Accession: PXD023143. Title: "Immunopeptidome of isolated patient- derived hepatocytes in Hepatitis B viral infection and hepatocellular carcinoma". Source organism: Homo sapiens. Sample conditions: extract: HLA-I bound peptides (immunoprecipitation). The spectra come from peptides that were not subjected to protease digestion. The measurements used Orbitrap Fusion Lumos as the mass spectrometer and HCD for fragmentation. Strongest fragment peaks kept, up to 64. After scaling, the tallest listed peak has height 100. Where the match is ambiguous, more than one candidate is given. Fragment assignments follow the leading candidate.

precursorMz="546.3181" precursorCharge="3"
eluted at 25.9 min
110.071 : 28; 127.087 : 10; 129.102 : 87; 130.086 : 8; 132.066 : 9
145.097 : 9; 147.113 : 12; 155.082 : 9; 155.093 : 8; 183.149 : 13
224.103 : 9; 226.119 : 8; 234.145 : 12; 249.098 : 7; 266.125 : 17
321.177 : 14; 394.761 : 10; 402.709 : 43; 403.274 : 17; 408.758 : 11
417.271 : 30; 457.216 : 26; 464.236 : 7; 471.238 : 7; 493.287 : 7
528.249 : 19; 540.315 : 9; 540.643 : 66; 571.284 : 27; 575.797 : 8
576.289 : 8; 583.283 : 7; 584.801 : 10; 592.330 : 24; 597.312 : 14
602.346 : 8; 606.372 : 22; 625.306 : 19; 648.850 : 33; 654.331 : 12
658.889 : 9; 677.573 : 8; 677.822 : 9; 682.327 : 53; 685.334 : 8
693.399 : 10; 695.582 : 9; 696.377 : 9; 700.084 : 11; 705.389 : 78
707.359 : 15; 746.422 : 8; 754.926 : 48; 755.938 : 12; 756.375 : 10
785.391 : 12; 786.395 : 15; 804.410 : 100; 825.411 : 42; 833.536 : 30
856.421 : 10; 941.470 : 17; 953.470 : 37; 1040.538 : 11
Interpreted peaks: 147.113 is y1; 234.145 is y2; 321.177 is y3; 592.330 is y6; 707.359 is y7; 804.410 is y8; 402.709 is y8++; 941.470 is y9; 471.238 is y9++; 1040.538 is y10; 584.801 is y11++; 648.850 is y12++; 705.389 is y13++; 754.926 is y14++; 833.536 is b7; 417.271 is b7++; 602.346 is b11++; 658.889 is b12++; 129.102 is y1-H2O; 130.086 is y1-NH3; 786.395 is y8-H2O; 575.797 is y11-H2O++; 576.289 is y11-NH3++; 408.758 is b7-NH3++; 693.399 is b13-H2O++; 540.315 is precursor-H2O+++; 540.643 is precursor-NH3+++; 493.287 is KQVH internal; 110.071 is immonium H
Leading candidate: KVLKQVHPDTGISSK, very high, 99%
PTMs: none
Chemical formula: C72H125N21O22
Mass error: +1.0 ppm
Explained intensity: 59%
Bond coverage: 13 of 14
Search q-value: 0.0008
Measured neutral mass: 1635.932 Da
Order not fixed by the main ion series: T10-G11